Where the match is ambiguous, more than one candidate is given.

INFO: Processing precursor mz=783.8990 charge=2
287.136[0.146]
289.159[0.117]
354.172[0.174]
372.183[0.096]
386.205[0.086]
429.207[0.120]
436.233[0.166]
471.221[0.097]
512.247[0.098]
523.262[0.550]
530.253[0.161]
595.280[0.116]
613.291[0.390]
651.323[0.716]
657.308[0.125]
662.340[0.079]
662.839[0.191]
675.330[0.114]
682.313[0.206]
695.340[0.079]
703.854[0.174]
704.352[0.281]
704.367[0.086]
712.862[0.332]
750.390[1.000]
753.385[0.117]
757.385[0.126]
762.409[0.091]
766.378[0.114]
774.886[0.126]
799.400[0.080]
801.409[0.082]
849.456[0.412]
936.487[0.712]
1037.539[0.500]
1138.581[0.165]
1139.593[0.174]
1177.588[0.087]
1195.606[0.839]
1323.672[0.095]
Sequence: (carb)-VTQGTTSVVQSFNR
ID confidence: fairly confident
Mods: carbamylation on the N-terminus; Formula: C65H107N21O24; Precursor mass error: +2.3 ppm; Explained intensity: 83%; Bond coverage: 12 of 13; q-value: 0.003; Measured neutral mass: 1565.783 Da
Assigned peaks: 287.14: TQG internal, 289.16: y2, 354.17: b3-H2O, 372.18: b3, 429.21: b4, 436.23: y3, 512.25: b5-H2O, 523.26: y4, 530.25: b5, 613.29: b6-H2O, 651.32: y5, 662.34: y12^2+, 703.85: y13-H2O^2+, 704.35: y13-NH3^2+, 712.86: y13^2+, 750.39: y6, 774.89: precursor-H2O^2+, 799.40: b8-H2O, 849.46: y7, 936.49: y8, 1037.54: y9, 1138.58: y10, 1139.59: y10 M+1, 1177.59: y11-H2O, 1195.61: y11, 1323.67: y12

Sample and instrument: Source organism: Candidatus Lokiarchaeum ossiferum. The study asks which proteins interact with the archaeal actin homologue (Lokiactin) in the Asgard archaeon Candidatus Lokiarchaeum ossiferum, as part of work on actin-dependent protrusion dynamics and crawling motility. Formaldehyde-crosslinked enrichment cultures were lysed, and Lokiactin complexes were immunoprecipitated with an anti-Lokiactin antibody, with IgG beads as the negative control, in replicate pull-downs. Sample conditions: material: formaldehyde-crosslinked cell lysate; treatment: anti-Lokiactin antibody pull-down; extract: immunoprecipitation, on-bead digest. Peptides were generated by digestion with trypsin. The instrument in this experiment was timsTOF HT.